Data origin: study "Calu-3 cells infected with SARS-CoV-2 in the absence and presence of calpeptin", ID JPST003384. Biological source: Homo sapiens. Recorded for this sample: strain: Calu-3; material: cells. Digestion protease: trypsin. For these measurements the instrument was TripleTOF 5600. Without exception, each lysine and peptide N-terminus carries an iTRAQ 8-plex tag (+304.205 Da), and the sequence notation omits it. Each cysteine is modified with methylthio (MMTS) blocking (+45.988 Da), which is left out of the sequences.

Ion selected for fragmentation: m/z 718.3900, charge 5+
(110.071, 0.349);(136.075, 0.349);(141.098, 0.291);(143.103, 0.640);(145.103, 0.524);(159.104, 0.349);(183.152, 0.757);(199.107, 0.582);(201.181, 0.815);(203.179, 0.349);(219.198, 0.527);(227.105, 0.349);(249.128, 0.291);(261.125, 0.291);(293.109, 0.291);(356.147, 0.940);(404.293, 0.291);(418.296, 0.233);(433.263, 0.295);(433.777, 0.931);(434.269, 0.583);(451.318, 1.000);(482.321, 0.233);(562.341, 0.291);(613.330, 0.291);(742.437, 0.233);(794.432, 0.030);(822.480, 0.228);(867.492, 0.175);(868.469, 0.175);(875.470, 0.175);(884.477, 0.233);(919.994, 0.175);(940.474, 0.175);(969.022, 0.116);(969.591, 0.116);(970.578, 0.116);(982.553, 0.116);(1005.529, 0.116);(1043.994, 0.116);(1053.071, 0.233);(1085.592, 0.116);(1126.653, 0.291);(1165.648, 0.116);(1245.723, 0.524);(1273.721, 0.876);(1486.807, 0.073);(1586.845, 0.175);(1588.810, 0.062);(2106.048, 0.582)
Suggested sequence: EKPYFPIPEEYTFIQNVPLEDRVR (90%)
Modified residues: only the fixed ones | Monoisotopic mass: 3586.9285 Da | Matched intensity: 25% | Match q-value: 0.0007 | Protein: Heterogeneous nuclear ribonucleoprotein U (HNRNPU, Q00839) | Residues: 463-486 | Organism: Homo sapiens | Observed mass: 3586.914 Da
Peaks accounted for: y7 (884.477), y10^2 (613.330), y13 (1586.845), y14^2 (875.470), b2^2 (433.777), b4 (1126.653), b5 (1273.721), b7^2 (742.437), b10^2 (919.994), a5 (1245.723), immonium Y (136.075)